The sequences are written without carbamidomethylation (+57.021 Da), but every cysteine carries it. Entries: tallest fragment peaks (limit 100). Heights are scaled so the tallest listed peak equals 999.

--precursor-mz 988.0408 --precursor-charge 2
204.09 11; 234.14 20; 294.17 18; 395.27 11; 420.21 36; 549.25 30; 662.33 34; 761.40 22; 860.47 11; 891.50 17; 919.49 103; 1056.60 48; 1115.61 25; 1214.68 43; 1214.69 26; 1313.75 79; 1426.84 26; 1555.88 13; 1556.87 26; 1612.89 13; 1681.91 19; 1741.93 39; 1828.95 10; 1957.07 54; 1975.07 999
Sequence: HRWPATAVPVVVIEGESK (high)
Mods: none | Share of listed intensity explained: 93% | Bond coverage: 10 of 17 | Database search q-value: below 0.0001 | Taxon: Homo sapiens
Interpreted peaks: 234.14 y2, 420.21 y4, 549.25 y5, 662.33 y6, 761.40 y7, 860.47 y8, 1056.60 y10, 1681.91 y16, 294.17 b2, 919.49 b8, 1115.61 b10, 1214.68 b11, 1313.75 b12, 1426.84 b13, 1555.88 b14, 1612.89 b15, 1741.93 b16, 1828.95 b17, 891.50 a8, 1975.07 precursor, 395.27 internal-VPVV

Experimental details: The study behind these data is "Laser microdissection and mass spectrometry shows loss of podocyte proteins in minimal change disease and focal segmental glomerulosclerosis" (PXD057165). The sample analysed here came from Homo sapiens. The sample: material: kidney glomeruli (laser-microdissected, FFPE biopsy); clinical group: membranous nephropathy. The protease here was trypsin. Recorded on Q Exactive.